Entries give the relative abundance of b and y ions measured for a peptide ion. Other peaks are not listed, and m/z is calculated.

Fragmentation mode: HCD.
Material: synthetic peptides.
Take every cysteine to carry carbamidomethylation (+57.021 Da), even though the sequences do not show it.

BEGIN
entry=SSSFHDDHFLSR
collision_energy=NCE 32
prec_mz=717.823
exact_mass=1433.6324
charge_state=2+
idx	Ion m/z	rel_int [%]	Ion
1	175.07	8	b2
2	175.12	23	y1
3	262.10	9	b3
4	262.15	19	y2
5	375.24	17	y3
6	387.70	2	y6^2+
7	409.17	1	b4
8	445.21	4	y7^2+
9	457.18	3	b8^2+
10	513.74	100	y8^2+
11	522.30	23	y4
12	530.71	4	b9^2+
13	546.23	15	b5
14	587.28	33	y9^2+
15	630.79	39	y10^2+
16	659.36	75	y5
17	661.26	13	b6
18	674.31	16	y11^2+
19	774.39	42	y6
20	776.28	16	b7
21	889.42	87	y7
22	913.34	10	b8
23	1026.48	58	y8
24	1060.41	8	b9
25	1173.54	12	y9
26	1260.58	7	y10
END

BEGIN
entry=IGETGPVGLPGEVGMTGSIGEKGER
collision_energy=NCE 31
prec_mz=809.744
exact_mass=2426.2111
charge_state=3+
idx	Ion m/z	rel_int [%]	Ion
1	171.11	12	b2
2	175.12	10	y1
3	300.16	8	b3
4	338.17	2	y6^2+
5	361.18	6	y3
6	394.72	1	y7^2+
7	401.20	5	b4
8	438.23	3	y8^2+
9	458.22	6	b5
10	466.74	3	y9^2+
11	489.28	8	y4
12	517.27	5	y10^2+
13	582.79	2	y11^2+
14	611.30	6	y12^2+
15	618.32	4	y5
16	654.35	3	b7
17	660.83	5	y13^2+
18	675.34	19	y6
19	711.37	5	b8
20	725.35	3	y14^2+
21	753.86	5	y15^2+
22	788.43	7	y7
23	802.39	100	y16^2+
24	824.45	7	b9
25	858.93	8	y17^2+
26	875.46	6	y8
27	887.44	18	y18^2+
28	932.48	17	y9
29	936.98	2	y19^2+
30	978.53	1	b11
31	985.50	14	y20^2+
32	1014.01	9	y21^2+
33	1033.53	17	y10
34	1064.54	5	y22^2+
35	1107.57	3	b12
36	1157.57	3	y24^2+
37	1164.57	5	y11
38	1221.59	20	y12
39	1263.66	2	b14
40	1320.66	6	y13
41	1506.72	4	y15
42	1603.77	19	y16
43	1773.88	1	y18
END

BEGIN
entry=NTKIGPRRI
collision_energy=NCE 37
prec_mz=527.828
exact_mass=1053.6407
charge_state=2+
idx	Ion m/z	rel_int [%]	Ion
1	216.10	51	b2
2	288.20	22	y2
3	299.69	22	y5^2+
4	344.19	26	b3
5	356.23	17	y6^2+
6	420.28	41	y7^2+
7	457.28	30	b4
8	462.28	100	b8^2+
9	470.81	35	y8^2+
10	598.38	80	y5
11	711.46	33	y6
12	767.45	27	b7
13	839.56	20	y7
END

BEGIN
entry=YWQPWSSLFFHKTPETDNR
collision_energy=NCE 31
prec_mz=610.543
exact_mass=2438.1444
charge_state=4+
idx	Ion m/z	rel_int [%]	Ion
1	175.12	18	y1
2	289.16	69	y2
3	350.15	87	b2
4	366.17	22	y6^2+
5	478.21	18	b3
6	480.74	8	y8^2+
7	505.24	14	y4
8	549.27	34	y9^2+
9	560.28	17	y14^3+
10	622.80	23	y10^2+
11	654.65	100	y16^3+
12	696.34	29	y11^2+
13	731.33	82	y6
14	752.88	10	y12^2+
15	796.40	38	y13^2+
16	832.38	52	y7
17	839.91	70	y14^2+
18	932.95	36	y15^2+
19	960.47	24	y8
20	981.48	20	y16^2+
END

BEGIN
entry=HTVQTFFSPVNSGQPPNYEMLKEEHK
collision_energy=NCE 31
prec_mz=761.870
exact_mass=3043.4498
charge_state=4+
idx	Ion m/z	rel_int [%]	Ion
1	147.11	8	y1
2	239.11	11	b2
3	284.17	5	y2
4	338.18	3	b3
5	357.68	5	b6^2+
6	413.21	4	y3
7	466.24	15	b4
8	474.73	5	b8^2+
9	505.58	4	y12^3+
10	522.26	3	y8^2+
11	542.26	9	y4
12	567.29	16	b5
13	660.82	3	y10^2+
14	673.33	6	b12^2+
15	699.67	7	y18^3+
16	709.34	13	y11^2+
17	714.36	24	b6
18	757.87	100	y12^2+
19	783.44	4	y6
20	850.41	5	y14^2+
21	861.43	13	b7
22	893.93	8	y15^2+
23	914.48	4	y7
24	948.46	25	b8
25	950.95	15	y16^2+
26	1000.48	7	y17^2+
27	1043.52	5	y8
28	1049.01	6	y18^2+
29	1144.58	6	b10
30	1514.73	12	y12
END

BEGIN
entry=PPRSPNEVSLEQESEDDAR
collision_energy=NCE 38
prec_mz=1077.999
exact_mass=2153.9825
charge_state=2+
idx	Ion m/z	rel_int [%]	Ion
1	175.12	19	y1
2	246.16	100	y2
3	351.21	10	b3
4	361.18	28	y3
5	438.25	2	b4
6	476.21	6	y4
7	649.34	2	b6
8	692.28	11	y6
9	778.38	10	b7
10	877.45	2	b8
11	949.39	7	y8
12	955.42	1	b17^2+
13	964.48	2	b9
14	980.95	14	y17^2+
15	1029.47	7	y18^2+
16	1191.51	2	y10
17	1206.61	7	b11
18	1278.54	7	y11
19	1377.61	7	y12
END

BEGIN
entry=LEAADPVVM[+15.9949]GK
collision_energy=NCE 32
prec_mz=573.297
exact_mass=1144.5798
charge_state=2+
idx	Ion m/z	rel_int [%]	Ion
1	147.11	63	y1
2	204.13	18	y2
3	243.13	100	b2
4	314.17	40	b3
5	351.17	22	y3
6	450.24	20	y4
7	500.24	12	b5
8	646.36	91	y6
9	761.39	26	y7
10	832.42	22	y8
11	903.46	47	y9
12	1032.50	15	y10
END

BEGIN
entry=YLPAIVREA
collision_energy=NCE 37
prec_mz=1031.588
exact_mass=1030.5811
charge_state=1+
idx	Ion m/z	rel_int [%]	Ion
1	219.10	14	y2
2	277.15	97	b2
3	374.21	57	b3
4	375.20	44	y3
5	445.24	100	b4
6	474.27	40	y4
7	558.33	32	b5
8	587.35	20	y5
9	657.40	15	b6
10	755.44	64	y7
11	813.50	67	b7
12	942.54	25	b8
END

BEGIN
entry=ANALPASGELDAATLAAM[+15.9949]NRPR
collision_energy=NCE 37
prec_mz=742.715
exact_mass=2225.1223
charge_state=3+
idx	Ion m/z	rel_int [%]	Ion
1	175.12	8	y1
2	186.09	100	b2
3	257.12	100	b3
4	272.17	17	y2
5	370.21	2	b4
6	428.27	2	y3
7	542.32	3	y4
8	594.32	17	y11^2+
9	651.83	2	y12^2+
10	708.37	4	y13^2+
11	760.39	2	y6
12	772.90	1	y14^2+
13	801.41	4	y15^2+
14	831.43	2	y7
15	844.92	15	y16^2+
16	880.44	7	y17^2+
17	928.97	38	y18^2+
18	944.51	2	y8
19	1045.56	2	y9
20	1187.63	2	y11
END